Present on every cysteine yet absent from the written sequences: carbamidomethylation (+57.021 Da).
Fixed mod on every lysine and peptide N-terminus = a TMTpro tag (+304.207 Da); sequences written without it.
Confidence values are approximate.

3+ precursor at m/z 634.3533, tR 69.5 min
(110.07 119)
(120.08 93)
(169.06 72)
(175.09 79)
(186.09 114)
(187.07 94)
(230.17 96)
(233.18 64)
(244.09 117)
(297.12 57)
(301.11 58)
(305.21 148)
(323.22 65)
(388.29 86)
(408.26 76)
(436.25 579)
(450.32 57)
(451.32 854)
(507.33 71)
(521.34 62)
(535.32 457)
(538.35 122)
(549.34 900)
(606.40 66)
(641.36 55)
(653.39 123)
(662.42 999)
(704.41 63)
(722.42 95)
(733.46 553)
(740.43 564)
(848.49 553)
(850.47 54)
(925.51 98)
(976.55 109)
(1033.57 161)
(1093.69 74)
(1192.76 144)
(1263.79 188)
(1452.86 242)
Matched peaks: 451.32 = y1; 653.39 = y2; 740.43 = y3; 925.51 = y5; 436.25 = b1; 549.34 = b2; 662.42 = b3; 733.46 = b4; 848.49 = b5; 976.55 = b6; 1033.57 = b7; 722.42 = y3-H2O; 850.47 = y4-H2O; 408.26 = a1; 521.34 = a2; 186.09 = internal QG; 187.07 = internal AD; 244.09 = internal DQ; 301.11 = internal DQG; 305.21 = cleaved tag
Rank 1: MLLADQGQSW(ox)K (90%)
Modifications: oxidation on W10
Precursor error: +0.4 ppm
Explained intensity: 74%
Bonds covered: 10 of 10
Observed mass: 1900.038 Da
Order taken from the database: none

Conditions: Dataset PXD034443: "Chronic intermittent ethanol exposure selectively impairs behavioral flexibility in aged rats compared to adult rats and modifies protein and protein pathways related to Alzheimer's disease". Sample: Rattus norvegicus. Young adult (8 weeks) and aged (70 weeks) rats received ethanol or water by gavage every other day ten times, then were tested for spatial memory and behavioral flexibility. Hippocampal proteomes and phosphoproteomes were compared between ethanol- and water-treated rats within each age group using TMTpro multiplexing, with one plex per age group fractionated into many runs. Protein cleavage by trypsin. Instrument | Q Exactive HF.